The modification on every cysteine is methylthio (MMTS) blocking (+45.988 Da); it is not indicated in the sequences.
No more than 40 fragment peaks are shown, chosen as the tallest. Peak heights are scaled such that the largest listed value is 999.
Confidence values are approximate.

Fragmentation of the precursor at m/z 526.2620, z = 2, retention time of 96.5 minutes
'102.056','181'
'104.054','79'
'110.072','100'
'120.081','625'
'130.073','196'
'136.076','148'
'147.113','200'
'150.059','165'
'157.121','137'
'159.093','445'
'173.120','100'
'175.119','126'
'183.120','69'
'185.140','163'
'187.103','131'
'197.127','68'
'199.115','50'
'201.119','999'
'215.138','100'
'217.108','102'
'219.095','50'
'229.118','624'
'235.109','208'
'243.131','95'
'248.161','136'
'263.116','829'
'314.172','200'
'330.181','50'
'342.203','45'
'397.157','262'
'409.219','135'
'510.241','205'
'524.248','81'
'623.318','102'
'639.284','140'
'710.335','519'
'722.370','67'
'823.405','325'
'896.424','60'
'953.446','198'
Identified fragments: y1 at 147.113, y2 at 248.161, y3 at 397.157, y4 at 510.241, y5 at 639.284, y7 at 823.405, b2 at 229.118, b3 at 342.203, internal-ELA at 314.172, immonium E at 102.056
Candidates, best first:
  VELAEICTK (almost certain)
Theoretical neutral mass: 1050.5090 Da; Precursor error: +0.5 ppm; Share of listed intensity explained: 27%; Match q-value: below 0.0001; Measured neutral mass: 1050.509 Da
Further peaks fit a co-eluting peptide: VGWSVDFSR (2+), giving y1 at 175.119, y3 at 409.219, y4 at 524.248, y5 at 623.318, y7 at 896.424, y8 at 953.446

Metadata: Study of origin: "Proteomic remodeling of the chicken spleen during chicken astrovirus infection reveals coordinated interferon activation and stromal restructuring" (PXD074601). The sample was taken from Gallus gallus. Sample details: strain: specific-pathogen-free White Leghorn; material: spleen; time: 4 days post-infection. Proteolytic enzyme: trypsin. Instrument for these spectra: Q Exactive.